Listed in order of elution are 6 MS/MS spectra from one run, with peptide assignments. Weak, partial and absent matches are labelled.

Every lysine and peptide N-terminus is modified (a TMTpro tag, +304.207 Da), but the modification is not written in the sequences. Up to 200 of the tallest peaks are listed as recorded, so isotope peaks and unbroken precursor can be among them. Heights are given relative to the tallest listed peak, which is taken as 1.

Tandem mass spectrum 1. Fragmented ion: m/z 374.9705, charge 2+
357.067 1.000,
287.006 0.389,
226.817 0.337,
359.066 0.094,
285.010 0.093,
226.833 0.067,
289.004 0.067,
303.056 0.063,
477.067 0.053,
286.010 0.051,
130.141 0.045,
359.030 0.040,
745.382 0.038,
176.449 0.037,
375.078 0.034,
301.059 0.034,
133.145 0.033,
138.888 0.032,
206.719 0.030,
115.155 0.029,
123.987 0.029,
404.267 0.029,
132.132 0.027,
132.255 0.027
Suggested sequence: not identified

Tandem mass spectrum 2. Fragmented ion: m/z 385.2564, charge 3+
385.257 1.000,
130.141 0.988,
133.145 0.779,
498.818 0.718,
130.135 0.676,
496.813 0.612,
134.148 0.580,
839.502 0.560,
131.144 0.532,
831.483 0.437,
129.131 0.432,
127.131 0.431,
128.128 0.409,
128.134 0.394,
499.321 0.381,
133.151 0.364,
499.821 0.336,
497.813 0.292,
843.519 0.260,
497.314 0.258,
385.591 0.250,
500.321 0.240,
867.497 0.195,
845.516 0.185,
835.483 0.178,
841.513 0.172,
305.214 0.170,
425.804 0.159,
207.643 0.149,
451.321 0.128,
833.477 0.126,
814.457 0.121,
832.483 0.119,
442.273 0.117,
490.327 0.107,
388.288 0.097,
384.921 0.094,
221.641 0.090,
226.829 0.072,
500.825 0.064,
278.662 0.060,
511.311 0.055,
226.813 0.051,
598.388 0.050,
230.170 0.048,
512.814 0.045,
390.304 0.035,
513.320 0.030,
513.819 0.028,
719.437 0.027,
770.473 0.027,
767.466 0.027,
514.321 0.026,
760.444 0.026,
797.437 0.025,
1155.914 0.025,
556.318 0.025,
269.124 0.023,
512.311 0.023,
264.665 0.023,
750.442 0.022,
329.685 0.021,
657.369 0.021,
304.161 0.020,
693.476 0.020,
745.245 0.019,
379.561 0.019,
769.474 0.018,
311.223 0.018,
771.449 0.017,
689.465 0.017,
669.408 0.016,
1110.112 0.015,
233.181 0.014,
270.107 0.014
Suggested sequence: no peptide assigned

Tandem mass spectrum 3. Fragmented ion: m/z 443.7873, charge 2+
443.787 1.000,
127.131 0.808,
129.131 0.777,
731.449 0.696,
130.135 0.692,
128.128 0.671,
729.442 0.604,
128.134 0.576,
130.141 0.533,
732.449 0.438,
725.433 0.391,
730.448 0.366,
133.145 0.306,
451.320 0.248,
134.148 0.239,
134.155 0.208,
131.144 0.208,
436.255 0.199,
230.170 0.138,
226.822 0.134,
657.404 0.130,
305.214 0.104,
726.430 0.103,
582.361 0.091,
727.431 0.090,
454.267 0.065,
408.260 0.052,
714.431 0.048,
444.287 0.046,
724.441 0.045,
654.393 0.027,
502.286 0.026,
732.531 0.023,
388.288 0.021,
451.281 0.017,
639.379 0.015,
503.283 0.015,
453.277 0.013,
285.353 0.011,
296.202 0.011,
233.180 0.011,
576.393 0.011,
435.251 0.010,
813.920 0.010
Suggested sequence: unassigned

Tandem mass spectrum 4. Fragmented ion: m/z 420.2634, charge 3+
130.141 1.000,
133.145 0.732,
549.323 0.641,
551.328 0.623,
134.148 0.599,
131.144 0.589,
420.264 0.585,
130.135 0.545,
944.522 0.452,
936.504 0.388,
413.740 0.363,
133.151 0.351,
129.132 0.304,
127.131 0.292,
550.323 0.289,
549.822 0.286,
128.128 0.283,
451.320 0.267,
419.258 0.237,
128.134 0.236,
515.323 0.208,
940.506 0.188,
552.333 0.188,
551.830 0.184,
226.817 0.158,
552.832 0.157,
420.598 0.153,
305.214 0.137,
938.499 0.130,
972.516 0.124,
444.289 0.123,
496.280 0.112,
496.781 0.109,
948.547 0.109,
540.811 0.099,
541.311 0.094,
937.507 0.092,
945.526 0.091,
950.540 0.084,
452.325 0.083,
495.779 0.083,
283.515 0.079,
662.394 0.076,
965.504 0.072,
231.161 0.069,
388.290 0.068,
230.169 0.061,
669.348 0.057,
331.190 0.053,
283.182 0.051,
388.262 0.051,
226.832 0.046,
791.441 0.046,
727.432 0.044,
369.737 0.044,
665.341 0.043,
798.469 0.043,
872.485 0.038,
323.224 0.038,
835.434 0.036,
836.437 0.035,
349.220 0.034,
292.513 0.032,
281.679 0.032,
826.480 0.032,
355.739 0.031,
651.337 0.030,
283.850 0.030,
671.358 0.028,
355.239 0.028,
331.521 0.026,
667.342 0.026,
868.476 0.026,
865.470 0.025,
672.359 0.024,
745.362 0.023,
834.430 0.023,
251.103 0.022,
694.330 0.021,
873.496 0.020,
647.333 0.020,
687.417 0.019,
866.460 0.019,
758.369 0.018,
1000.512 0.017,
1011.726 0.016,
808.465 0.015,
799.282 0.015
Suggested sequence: unidentified

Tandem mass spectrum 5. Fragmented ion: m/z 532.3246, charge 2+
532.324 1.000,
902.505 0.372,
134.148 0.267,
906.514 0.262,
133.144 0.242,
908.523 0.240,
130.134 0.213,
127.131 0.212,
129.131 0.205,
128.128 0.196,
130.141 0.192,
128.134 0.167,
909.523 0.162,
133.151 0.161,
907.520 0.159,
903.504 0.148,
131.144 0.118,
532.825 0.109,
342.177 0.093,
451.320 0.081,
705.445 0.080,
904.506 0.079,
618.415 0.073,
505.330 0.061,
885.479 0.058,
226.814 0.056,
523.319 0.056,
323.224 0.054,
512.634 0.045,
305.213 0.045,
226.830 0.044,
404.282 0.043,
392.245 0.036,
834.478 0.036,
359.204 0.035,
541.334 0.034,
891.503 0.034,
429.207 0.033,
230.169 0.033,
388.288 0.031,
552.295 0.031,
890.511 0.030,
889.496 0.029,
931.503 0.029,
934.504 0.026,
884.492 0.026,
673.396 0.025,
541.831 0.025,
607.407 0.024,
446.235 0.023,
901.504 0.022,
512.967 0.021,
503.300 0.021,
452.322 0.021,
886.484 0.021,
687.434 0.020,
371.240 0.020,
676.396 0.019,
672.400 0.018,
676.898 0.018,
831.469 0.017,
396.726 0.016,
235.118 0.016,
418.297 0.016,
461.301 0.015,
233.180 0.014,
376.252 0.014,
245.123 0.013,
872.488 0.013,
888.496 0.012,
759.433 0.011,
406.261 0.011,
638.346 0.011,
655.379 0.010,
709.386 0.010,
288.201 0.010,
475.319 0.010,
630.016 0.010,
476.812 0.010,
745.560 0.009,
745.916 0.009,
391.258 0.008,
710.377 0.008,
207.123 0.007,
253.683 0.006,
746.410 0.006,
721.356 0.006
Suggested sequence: unknown

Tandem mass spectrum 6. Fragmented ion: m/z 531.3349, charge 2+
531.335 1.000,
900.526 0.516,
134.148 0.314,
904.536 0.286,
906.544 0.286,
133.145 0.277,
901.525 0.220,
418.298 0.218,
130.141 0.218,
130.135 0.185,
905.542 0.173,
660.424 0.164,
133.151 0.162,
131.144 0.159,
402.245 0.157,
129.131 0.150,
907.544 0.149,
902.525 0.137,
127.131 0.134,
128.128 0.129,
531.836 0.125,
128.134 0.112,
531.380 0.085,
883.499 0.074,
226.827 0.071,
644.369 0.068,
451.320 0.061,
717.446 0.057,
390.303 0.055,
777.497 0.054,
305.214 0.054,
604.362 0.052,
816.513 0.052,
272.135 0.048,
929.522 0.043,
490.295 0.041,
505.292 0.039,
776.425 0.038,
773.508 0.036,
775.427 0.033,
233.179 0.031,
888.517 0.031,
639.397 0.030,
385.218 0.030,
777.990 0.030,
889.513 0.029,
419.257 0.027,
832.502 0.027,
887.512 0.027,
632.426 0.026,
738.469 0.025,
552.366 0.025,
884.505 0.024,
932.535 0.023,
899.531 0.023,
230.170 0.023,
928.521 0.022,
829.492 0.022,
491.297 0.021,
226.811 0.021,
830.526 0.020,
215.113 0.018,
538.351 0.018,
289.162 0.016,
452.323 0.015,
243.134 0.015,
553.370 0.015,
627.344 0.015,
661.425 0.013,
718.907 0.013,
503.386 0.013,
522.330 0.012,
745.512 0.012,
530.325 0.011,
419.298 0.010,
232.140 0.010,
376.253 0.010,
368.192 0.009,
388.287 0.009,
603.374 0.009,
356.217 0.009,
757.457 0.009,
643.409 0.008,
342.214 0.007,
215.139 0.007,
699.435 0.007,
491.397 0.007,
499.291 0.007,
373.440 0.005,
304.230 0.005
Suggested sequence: ILELGGR, 0.30
Fragment assignments: 232.140 (y2), 289.162 (y3), 402.245 (y4), 644.369 (y6), 418.298 (b1), 660.424 (b3), 773.508 (b4), 830.526 (b5), 215.113 (y2-17), 272.135 (y3-17), 385.218 (y4-17), 627.344 (y6-17), 390.303 (a1), 503.386 (a2), 632.426 (a3), 745.512 (a4), 522.330 (p-18^2), 531.335 (p^2), 356.217 (internal LEL), 305.214 (tag ion), 127.131 (reporter), 128.128 (reporter), 128.134 (reporter), 129.131 (reporter), 130.135 (reporter), 130.141 (reporter), 131.144 (reporter), 133.145 (reporter), 133.151 (reporter), 134.148 (reporter), 419.298 (b1 isotope), 531.836 (p^2 isotope), 661.425 (b3 isotope)

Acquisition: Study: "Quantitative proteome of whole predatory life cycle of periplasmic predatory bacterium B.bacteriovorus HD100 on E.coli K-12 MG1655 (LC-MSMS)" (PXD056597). The sample was obtained from Bdellovibrio bacteriovorus HD100. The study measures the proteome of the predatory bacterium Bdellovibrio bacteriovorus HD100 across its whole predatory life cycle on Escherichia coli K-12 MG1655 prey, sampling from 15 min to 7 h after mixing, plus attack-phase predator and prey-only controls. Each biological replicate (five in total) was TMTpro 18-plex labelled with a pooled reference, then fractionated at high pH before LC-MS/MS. Experimental condition: strain: HD100 and K-12 MG1655; material: cell pellet; genotype: wild type; medium: Ca/HEPES buffer. The enzyme used for digestion was trypsin. Measured on Orbitrap Fusion Lumos.